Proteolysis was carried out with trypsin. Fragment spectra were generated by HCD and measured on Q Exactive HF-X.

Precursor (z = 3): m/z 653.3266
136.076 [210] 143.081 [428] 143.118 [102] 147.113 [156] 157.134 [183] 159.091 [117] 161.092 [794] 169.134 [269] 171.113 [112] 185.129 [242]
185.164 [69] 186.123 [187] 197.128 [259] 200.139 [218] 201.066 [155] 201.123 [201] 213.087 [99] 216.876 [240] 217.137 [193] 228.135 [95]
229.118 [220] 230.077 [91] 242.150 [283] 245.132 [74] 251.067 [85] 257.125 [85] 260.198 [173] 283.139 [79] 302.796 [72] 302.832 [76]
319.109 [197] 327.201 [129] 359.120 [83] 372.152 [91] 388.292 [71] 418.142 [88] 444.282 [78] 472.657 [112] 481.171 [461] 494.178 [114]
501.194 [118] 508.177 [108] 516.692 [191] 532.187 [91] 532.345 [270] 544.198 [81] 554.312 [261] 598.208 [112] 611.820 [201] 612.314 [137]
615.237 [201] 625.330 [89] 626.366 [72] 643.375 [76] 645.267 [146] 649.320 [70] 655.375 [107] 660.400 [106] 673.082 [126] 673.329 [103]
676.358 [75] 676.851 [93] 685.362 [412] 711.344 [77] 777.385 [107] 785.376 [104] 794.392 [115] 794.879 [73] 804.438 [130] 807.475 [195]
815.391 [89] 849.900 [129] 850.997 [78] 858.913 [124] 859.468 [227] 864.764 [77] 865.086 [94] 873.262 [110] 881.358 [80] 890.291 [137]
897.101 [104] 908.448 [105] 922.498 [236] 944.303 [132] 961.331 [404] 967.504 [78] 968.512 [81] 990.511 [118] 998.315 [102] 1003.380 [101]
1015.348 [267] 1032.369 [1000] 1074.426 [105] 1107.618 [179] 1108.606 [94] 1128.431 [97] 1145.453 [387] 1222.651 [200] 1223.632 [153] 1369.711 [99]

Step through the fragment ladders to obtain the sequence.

The precursor m/z of 653.3266 at charge 3+ translates to a neutral mass of 1956.958 Da.

In the y series, reading runs from the C-terminus and begins at water plus a proton (19.018):
y1 147.113: +128.095 = K
y2 260.198: +113.085 = L/I
y3 388.292: +128.094 = K
y5 532.345: +144.053 = a gap that may be G + S (this step gives no order)
y6 660.400: +128.055 = Q
y7 807.475: +147.075 = F
y8 922.498: +115.023 = D
y10 1107.618: +185.120 = a gap that may be G + K (this step gives no order)
y11 1222.651: +115.033 = D
y12 1369.711: +147.060 = F
From the final y ion to the whole peptide (MH+): 588.25 = a gap, not read here

b ions: N-terminus first, starting mass one proton (1.007):
b2 143.081: +142.074 = tentatively A + A
b3 242.150: +99.069 = V

Between the cleavages of b 242.150 and y 1369.711, by the precursor mass: 347.11 = a gap, not read here

Reading, N- to C-terminus: [142.074 Da]V[347.11 Da]FD[185.120 Da]DFQ[144.053 Da]KLK (unresolved stretches are given as masses). Any L could be I.

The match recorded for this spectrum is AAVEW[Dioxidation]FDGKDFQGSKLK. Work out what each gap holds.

142.074: AA, 142.074 by calculation
347.11: EW[Dioxidation], 347.112 by calculation
185.120: GK, 185.116 by calculation
144.053: GS, 144.053 by calculation
Total: 1956.958 Da calculated, 1956.958 Da from the precursor.

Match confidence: 90%
Assigned peaks:
- y1+, 147.113
- y2+, 260.198
- y3+, 388.292
- y5+, 532.345
- y6+, 660.400
- y7+, 807.475
- y8+, 922.498
- y10+, 1107.618
- y10++, 554.312
- y11+, 1222.651
- y11++, 611.820
- y12+, 1369.711
- y12++, 685.362
- y13++, 794.392
- y14++, 858.913
- y15++, 908.448
- b2+, 143.081
- b3+, 242.150
- b15++, 849.900
- y6-NH3+, 643.375
- y12-H2O++, 676.358
- y12-NH3++, 676.851
- internal W[Dioxidation]FD, 481.171
- immonium W, 159.091